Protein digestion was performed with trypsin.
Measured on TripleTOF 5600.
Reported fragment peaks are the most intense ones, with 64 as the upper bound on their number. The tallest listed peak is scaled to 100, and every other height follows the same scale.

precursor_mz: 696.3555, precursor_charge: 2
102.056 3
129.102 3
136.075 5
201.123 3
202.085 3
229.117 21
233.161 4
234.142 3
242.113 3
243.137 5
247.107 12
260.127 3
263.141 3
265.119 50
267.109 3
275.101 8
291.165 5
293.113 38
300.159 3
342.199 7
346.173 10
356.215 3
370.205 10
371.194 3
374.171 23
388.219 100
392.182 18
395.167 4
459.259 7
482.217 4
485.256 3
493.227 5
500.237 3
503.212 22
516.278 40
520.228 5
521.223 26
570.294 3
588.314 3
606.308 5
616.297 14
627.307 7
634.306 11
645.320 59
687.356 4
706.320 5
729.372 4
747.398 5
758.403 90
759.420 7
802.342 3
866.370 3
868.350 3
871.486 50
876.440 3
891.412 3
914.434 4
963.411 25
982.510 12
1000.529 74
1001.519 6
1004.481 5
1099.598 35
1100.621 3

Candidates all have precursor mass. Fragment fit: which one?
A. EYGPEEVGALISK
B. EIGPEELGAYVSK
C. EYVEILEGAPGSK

The peptide is EYVEILEGAPGSK (C).

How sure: 0.99
Marked peaks: 102.056 = a1+, 129.102 = y1-H2O+, 136.075 = imm Y, 201.123 = internal VE-CO, 229.117 = internal VE, 234.142 = y2+, 242.113 = internal PGS, 263.141 = internal YV, 265.119 = a2+, 275.101 = b2-H2O+, 291.165 = y3+, 293.113 = b2+, 356.215 = internal EIL, 370.205 = y4-H2O+, 371.194 = y4-NH3+, 374.171 = b3-H2O+, 388.219 = y4+, 392.182 = b3+, 459.259 = y5+, 485.256 = internal EILE, 493.227 = a4+, 503.212 = b4-H2O+, 516.278 = y6+, 521.223 = b4+, 606.308 = a5+, 616.297 = b5-H2O+, 627.307 = y7-H2O+, 634.306 = b5+, 645.320 = y7+, 687.356 = p-H2O++, 747.398 = b6+, 758.403 = y8+, 871.486 = y9+, 876.440 = b7+, 982.510 = y10-H2O+, 1000.529 = y10+, 1099.598 = y11+